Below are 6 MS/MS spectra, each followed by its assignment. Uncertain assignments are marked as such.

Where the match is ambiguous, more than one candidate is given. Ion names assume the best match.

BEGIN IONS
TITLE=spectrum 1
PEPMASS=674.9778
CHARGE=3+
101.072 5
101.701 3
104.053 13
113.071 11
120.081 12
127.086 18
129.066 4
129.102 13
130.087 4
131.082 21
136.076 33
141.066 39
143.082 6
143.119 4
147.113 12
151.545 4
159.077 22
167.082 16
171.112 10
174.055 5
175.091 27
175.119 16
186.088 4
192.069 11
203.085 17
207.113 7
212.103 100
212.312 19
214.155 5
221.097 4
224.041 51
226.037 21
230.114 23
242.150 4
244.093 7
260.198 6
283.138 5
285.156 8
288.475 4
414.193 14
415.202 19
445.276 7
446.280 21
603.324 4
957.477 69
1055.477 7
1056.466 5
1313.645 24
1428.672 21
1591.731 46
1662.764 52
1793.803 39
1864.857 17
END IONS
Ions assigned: 175.119 y1 +R, 603.324 y4 +ERE(me), 957.477 y8, 1313.645 y11 +QID, 1428.672 y12 +D, 1591.731 y13 +Y, 1662.764 y14 +A, 1793.803 y15 +M, 1864.857 y16 +A, 159.077 b2 +GT, 230.114 b3 +A, 1055.477 y9-NH3, 141.066 b2-H2O, 212.103 b3-H2O, 131.082 a2, 129.066 GA internal, 175.091 AM-CO internal, 203.085 AM internal, 214.155 QI-CO internal, 242.150 QI internal, 244.093 DQ internal, 101.072 imm. Q, 104.053 imm. M, 136.076 imm. Y
Best candidate: GTAMAYDQIDGAPEERE(me)R (0.25) or GTAMAYDQIDGAPEE(me)RER (0.25) or GTAMAYDQIDGAPE(me)ERER (0.20) or GTAMAYDQIDGAPEER(me)ER (0.15)
Localization is not certain.
Taxon: Bacillus subtilis

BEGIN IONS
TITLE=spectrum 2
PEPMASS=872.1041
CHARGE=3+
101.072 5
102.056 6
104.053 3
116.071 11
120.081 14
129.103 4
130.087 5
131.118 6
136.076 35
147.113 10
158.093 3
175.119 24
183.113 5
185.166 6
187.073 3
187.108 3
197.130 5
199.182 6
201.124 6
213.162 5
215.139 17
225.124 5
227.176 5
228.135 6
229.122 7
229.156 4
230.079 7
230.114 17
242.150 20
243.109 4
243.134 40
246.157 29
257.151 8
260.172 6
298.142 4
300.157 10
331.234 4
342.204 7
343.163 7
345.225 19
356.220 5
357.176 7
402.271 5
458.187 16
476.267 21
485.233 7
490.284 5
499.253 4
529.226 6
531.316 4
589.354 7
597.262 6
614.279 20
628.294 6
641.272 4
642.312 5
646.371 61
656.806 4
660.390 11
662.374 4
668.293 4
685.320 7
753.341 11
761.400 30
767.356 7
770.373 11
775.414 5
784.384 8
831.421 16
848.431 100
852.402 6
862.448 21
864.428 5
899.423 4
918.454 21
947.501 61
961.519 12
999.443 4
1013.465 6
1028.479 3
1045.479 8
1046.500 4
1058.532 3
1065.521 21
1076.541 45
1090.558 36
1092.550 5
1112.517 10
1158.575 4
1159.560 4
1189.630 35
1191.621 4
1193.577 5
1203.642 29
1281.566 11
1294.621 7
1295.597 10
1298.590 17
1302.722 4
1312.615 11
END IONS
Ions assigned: 175.119 y1 +R, 246.157 y2 +A, 345.225 y3 +V, 476.267 y4 +M, 589.354 y5 +L, 646.371 y6 +G, 761.400 y7 +D, 848.431 y8 +S, 947.501 y9 +V, 1076.541 y10 +E, 1189.630 y11 +L, 1302.722 y12 +I, 243.134 b2 +IE, 357.176 b3 +N, 485.233 b4 +Q, 628.294 b5 +E(me), 685.320 b6 +G, 784.384 b7 +V, 899.423 b8 +D, 1013.465 b9 +N, 1312.615 b12 +IDA, 158.093 y1-NH3, 1058.532 y10-H2O, 225.124 b2-H2O, 668.293 b6-NH3, 767.356 b7-NH3, 215.139 a2, 187.073 DA internal, 187.108 VS internal, 199.182 IL-CO internal, 227.176 IL internal, 228.135 NI internal, 230.079 DN internal, 243.109 NQ internal, 300.157 E(me)GV internal, 342.204 LEV internal, 343.163 DNI internal, 356.220 ILE internal, 458.187 DNID internal, 101.072 imm. Q, 102.056 imm. E, 104.053 imm. M
Best candidate: IENQE(me)GVDNIDAILEVSDGLMVAR (0.80) or IENQEGVDNID(me)AILEVSDGLMVAR (0.05)
Localization is not certain.
Taxon: Bacillus subtilis

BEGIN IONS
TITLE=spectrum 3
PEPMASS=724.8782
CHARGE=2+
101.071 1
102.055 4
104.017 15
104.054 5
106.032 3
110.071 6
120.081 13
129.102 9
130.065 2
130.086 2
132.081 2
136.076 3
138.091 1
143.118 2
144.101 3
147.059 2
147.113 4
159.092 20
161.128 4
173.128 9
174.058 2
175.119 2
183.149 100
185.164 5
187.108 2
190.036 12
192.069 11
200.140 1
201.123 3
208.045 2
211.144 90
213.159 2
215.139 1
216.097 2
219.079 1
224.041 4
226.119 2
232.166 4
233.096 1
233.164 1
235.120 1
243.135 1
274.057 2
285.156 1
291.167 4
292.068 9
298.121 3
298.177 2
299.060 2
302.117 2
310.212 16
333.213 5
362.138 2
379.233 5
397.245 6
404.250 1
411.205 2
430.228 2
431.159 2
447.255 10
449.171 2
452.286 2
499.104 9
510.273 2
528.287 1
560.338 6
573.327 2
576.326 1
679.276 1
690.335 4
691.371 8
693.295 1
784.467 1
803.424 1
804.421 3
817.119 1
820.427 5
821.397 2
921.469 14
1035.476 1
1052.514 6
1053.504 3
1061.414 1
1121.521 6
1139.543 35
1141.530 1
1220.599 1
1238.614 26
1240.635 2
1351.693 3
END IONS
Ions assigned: no ion series assigned
Best candidate: unidentified

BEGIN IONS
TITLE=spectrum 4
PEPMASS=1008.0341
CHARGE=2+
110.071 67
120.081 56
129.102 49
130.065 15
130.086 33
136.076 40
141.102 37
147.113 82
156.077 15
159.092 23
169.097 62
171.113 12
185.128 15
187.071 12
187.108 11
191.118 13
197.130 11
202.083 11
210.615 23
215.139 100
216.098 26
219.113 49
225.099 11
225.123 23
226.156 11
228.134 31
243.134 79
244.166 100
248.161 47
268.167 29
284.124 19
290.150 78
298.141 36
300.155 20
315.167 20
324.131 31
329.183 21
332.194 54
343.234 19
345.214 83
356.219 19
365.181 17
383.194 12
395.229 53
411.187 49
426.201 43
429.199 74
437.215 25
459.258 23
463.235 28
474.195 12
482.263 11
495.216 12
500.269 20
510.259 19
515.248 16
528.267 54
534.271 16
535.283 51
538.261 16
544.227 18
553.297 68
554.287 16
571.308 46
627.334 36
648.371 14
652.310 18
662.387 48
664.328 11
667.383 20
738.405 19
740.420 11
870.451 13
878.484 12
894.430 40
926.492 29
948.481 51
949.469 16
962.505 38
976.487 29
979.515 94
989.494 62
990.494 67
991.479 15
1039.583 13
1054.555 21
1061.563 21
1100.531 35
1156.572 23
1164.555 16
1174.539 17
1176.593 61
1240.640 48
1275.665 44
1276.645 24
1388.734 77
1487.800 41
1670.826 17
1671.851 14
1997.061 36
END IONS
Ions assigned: 147.113 y1 +K, 248.161 y2 +T, 345.214 y3 +P, 459.258 y4 +N, 926.492 y8, 1039.583 y9 +I, 1176.593 y10 +D(na), 1275.665 y11 +V, 1388.734 y12 +L, 1487.800 y13 +V, 243.134 b2 +EL, 429.199 b4 +AD, 528.267 b5 +V, 627.334 b6 +V, 740.420 b7 +L, 976.487 b9 +VD(na), 129.102 y1-H2O, 130.086 y1-NH3, 225.123 b2-H2O, 411.187 b4-H2O, 510.259 b5-H2O, 215.139 a2, 500.269 a5, 300.155 LAD internal
Best candidate: ELADVVLVDIPQLENPTK with a sodium ion in place of a proton (+21.982 Da) (unlocalised) (0.90)
Taxon: Bacillus subtilis

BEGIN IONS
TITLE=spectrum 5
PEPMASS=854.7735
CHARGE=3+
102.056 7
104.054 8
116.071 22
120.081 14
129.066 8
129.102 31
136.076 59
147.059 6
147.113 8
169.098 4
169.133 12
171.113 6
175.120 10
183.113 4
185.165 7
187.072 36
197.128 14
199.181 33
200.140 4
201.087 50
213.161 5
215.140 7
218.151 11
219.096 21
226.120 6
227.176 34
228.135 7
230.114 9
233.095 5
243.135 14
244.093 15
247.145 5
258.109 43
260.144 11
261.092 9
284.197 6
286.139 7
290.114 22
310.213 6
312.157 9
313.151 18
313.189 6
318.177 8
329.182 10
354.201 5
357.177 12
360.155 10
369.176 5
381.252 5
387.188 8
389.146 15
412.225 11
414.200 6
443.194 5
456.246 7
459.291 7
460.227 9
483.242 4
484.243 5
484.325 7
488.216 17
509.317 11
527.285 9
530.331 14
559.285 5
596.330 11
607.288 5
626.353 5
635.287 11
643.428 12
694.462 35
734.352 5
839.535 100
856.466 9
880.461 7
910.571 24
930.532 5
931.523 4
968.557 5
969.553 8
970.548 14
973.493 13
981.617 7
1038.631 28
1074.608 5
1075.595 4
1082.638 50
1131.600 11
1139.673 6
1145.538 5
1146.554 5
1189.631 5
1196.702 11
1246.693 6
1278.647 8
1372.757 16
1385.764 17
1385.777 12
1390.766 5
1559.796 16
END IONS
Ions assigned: no ion series assigned
Best candidate: unidentified

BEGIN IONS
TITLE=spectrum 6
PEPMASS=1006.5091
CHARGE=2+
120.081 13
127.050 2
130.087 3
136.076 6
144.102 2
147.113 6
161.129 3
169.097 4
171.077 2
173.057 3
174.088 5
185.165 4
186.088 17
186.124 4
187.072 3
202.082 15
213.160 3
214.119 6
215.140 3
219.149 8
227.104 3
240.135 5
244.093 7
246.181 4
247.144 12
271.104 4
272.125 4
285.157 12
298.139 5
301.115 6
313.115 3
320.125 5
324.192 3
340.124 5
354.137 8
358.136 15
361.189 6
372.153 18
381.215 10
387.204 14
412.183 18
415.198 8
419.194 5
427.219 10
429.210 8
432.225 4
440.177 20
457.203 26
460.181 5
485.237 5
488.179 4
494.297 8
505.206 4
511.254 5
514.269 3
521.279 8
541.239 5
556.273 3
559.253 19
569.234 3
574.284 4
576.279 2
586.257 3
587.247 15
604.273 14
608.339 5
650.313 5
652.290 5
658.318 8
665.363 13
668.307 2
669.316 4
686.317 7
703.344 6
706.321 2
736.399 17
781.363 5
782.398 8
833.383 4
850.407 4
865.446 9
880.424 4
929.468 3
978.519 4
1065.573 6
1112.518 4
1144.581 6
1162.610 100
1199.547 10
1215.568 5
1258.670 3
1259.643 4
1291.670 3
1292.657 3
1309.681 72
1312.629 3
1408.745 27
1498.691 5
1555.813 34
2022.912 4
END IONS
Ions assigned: no ion series assigned
Best candidate: no confident match

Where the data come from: Species of origin: Bacillus subtilis subsp. subtilis str. 168. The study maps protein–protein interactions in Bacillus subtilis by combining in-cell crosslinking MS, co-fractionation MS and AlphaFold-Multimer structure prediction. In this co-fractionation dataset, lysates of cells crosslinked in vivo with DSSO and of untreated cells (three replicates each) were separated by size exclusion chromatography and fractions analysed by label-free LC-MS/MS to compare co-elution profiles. Digestion of the proteins employed trypsin. Acquisition instrument: Q Exactive.